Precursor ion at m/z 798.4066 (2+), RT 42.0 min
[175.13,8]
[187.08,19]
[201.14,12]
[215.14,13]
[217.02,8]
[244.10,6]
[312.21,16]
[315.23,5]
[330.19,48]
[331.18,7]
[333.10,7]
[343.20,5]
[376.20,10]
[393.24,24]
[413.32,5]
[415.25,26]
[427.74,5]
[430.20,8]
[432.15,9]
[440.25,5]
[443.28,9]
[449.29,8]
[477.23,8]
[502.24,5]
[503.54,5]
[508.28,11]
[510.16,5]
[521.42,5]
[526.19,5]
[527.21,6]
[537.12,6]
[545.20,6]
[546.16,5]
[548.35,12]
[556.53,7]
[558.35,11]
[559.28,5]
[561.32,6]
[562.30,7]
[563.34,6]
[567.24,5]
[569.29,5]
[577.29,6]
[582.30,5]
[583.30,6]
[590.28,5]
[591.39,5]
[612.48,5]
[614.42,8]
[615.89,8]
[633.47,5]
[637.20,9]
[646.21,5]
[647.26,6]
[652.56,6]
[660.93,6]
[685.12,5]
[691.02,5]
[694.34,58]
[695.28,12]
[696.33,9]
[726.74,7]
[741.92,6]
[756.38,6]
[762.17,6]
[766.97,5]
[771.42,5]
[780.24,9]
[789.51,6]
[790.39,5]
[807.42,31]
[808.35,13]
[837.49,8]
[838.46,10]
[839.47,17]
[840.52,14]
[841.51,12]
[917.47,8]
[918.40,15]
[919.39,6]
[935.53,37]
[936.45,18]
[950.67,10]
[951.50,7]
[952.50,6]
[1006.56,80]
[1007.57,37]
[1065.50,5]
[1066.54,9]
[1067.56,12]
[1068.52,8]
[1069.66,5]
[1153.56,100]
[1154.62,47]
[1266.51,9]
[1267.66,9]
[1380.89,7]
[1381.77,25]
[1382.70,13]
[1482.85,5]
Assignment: ITDIFAQLGEDAFR
Chance of being right: 99%
Lower-ranked matches: none in contention
Explained intensity: 61%
Precursor neutral mass: 1594.799 Da
Order not shown by the fragments: A12-F13
Matched peaks:
- y(10), 1153.56
- y(9), 1006.56
- y(6), 694.34
- b(3), 330.19
- y(10) M+1, 1154.62
- y(9) M+1, 1007.57
- y(8), 935.53
- y(7), 807.42
- a(4), 415.25
- y(12), 1381.77
- y(3), 393.24
- a(2), 187.08
- y(8) M+1, 936.45
- b(3)-H2O, 312.21
- y(8)-NH3, 918.40
- y(7) M+1, 808.35
- b(2), 215.14
- y(12) M+1, 1382.70
- y(6) M+1, 695.28
- y(4), 508.28
- y(3)-NH3, 376.20
- b(4), 443.28
- y(5), 637.20
- y(1), 175.13
- y(8)-H2O, 917.47
- a(5), 562.30
- y(8)-NH3 M+1, 919.39
- y(13) 2+, 741.92
- y(10) 2+, 577.29
- b(7)-H2O, 771.42
- y(13), 1482.85
- b(5), 590.28
- a(6), 633.47

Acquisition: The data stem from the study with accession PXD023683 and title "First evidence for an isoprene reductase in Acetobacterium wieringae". Peptides were generated by digestion with trypsin. How were the spectra acquired? On Orbitrap Fusion Lumos, using HCD. Fragments were measured at unit resolution, so match them within 0.5 m/z.